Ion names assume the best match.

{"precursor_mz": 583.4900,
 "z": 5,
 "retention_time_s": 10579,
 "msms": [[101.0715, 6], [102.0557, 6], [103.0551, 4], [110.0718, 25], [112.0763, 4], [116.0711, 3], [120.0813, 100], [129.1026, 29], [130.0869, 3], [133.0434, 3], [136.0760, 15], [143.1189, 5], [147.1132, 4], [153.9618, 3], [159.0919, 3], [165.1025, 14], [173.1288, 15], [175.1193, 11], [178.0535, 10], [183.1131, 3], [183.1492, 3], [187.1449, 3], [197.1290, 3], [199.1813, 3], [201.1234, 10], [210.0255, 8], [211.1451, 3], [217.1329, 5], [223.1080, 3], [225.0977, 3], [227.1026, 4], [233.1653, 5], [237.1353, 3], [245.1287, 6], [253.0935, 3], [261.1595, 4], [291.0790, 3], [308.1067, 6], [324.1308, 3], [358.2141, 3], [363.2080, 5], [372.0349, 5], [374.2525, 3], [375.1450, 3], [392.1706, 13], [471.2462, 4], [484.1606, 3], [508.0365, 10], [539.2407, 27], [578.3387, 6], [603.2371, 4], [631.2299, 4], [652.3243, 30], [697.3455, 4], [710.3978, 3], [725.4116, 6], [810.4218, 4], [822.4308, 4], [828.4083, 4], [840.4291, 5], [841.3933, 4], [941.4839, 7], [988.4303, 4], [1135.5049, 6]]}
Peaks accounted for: 101.0715 = imm. Q; 110.0718 = imm. H; 120.0813 = imm. F; 133.0434 = imm. C(cam); 175.1193 = y1; 217.1329 = int. PF-CO; 225.0977 = int. HS; 233.1653 = int. FL-CO; 245.1287 = int. PF; 253.0935 = int. DH; 261.1595 = int. FL; 308.1067 = b2; 324.1308 = int. ADH; 358.2141 = int. PFL; 375.1450 = y3-NH3; 392.1706 = y3; 484.1606 = int. C(+57.02)ADH; 539.2407 = y4; 603.2371 = a5; 631.2299 = b5; 652.3243 = y5; 822.4308 = y7; 988.4303 = b8; 1135.5049 = b9
Candidate sequences:
* FC(+57.02)ADHPFLFFIQHSKTNGILFC(+57.02)GR isolated at M+1 (very likely, 90%)
Mods: carbamidomethylation on C2 and carbamidomethylation on C22
Chemical formula: C135H194N36O33S2
Intensity explained: 54%
Backbone bonds with an ion: 9 of 23
From protein: Serpin B6 (SERPINB6, P35237)
Location: 349-372

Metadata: Biological source: Homo sapiens. The sample: material: peripheral blood mononuclear cells; treatment: inflammatory stimulation; extract: cytoplasmic protein fraction; method: Q Exactive, shotgun LC-MS/MS. Proteins were cut into peptides with trypsin. The technique used to fragment the peptides was HCD.